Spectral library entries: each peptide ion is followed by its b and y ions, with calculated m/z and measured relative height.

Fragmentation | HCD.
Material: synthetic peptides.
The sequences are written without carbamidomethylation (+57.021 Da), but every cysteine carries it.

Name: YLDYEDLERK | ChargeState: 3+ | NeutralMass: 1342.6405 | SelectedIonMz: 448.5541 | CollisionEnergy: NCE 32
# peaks
- 147.113, 7 <y1>
- 152.111, 2 <y2^2>
- 273.174, 15 <y4^2>
- 277.155, 12 <b2>
- 303.214, 27 <y2>
- 330.687, 7 <y5^2>
- 392.182, 17 <b3>
- 395.209, 18 <y6^2>
- 432.257, 33 <y3>
- 476.740, 59 <y7^2>
- 534.254, 64 <y8^2>
- 545.341, 53 <y4>
- 590.796, 28 <y9^2>
- 660.367, 100 <y5>
- 789.410, 93 <y6>
- 952.473, 27 <y7>
- 1067.500, 19 <y8>

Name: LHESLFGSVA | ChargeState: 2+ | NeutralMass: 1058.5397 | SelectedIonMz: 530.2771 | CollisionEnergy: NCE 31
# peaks
- 189.123, 51 <y2>
- 251.150, 33 <b2>
- 276.155, 4 <y3>
- 380.193, 20 <b3>
- 467.225, 25 <b4>
- 580.309, 88 <b5>
- 727.377, 61 <b6>
- 784.399, 55 <b7>
- 871.431, 100 <b8>

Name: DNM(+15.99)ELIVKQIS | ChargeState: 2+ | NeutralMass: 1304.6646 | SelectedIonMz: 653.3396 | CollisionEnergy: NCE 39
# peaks
- 106.050, 42 <y1>
- 219.134, 29 <y2>
- 230.077, 78 <b2>
- 347.193, 19 <y3>
- 377.113, 100 <b3>
- 475.287, 73 <y4>
- 506.155, 74 <b4>
- 574.356, 26 <y5>
- 619.239, 49 <b5>
- 687.440, 8 <y6>
- 732.323, 25 <b6>
- 800.524, 4 <y7>
- 831.392, 7 <b7>
- 1087.545, 10 <b9>

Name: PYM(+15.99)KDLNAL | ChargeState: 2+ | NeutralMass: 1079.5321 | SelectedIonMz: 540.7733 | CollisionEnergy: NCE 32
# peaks
- 132.102, 94 <y1>
- 203.139, 100 <y2>
- 261.123, 75 <b2>
- 317.182, 10 <y3>
- 326.144, 11 <b5^2>
- 382.686, 24 <b6^2>
- 408.159, 72 <b3>
- 439.707, 27 <b7^2>
- 475.226, 63 <b8^2>
- 492.247, 9 <y8^2>
- 536.254, 21 <b4>
- 651.281, 49 <b5>
- 673.388, 38 <y6>
- 764.365, 80 <b6>
- 820.423, 58 <y7>
- 878.408, 35 <b7>
- 949.445, 19 <b8>
- 983.487, 64 <y8>

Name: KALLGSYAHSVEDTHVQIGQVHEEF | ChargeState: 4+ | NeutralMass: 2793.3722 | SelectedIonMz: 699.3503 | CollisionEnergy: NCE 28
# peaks
- 166.086, 100 <y1>
- 200.139, 17 <b2>
- 313.223, 17 <b3>
- 426.307, 17 <b4>
- 471.264, 25 <b9^2>
- 514.780, 25 <b10^2>
- 537.271, 58 <b15^3>
- 561.230, 33 <y4>
- 570.293, 17 <b16^3>
- 593.299, 8 <y10^2>
- 612.979, 42 <b17^3>
- 650.674, 17 <b18^3>
- 660.299, 17 <y5>
- 661.828, 8 <y11^2>
- 686.349, 67 <b13^2>
- 712.352, 92 <y12^2>
- 736.873, 17 <b14^2>
- 769.865, 17 <y13^2>
- 771.357, 17 <y20^3>
- 790.365, 33 <y21^3>
- 804.461, 25 <b8>
- 805.402, 33 <b15^2>
- 828.059, 25 <y22^3>
- 834.387, 50 <y14^2>
- 845.379, 50 <y7>
- 854.936, 17 <b16^2>
- 865.754, 50 <y23^3>
- 883.921, 25 <y15^2>
- 889.433, 58 <y24^3>
- 927.437, 67 <y16^2>
- 958.463, 25 <y8>
- 995.966, 17 <y17^2>
- 1068.048, 17 <b20^2>
- 1086.521, 25 <y9>
- 1185.590, 17 <y10>

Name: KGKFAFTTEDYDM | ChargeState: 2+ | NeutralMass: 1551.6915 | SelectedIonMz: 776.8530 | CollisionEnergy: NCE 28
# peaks
- 150.058, 18 <y1>
- 186.124, 3 <b2>
- 265.085, 43 <y2>
- 314.219, 8 <b3>
- 428.149, 9 <y3>
- 441.248, 2 <b8^2>
- 461.287, 6 <b4>
- 505.769, 5 <b9^2>
- 532.324, 12 <b5>
- 543.176, 2 <y4>
- 563.282, 55 <b10^2>
- 644.814, 17 <b11^2>
- 672.218, 2 <y5>
- 679.393, 21 <b6>
- 702.328, 100 <b12^2>
- 773.266, 3 <y6>
- 780.440, 15 <b7>
- 874.313, 3 <y7>
- 881.488, 9 <b8>
- 1010.531, 16 <b9>
- 1021.382, 2 <y8>
- 1125.557, 32 <b10>
- 1288.621, 18 <b11>
- 1403.648, 11 <b12>
- 1424.604, 2 <y12>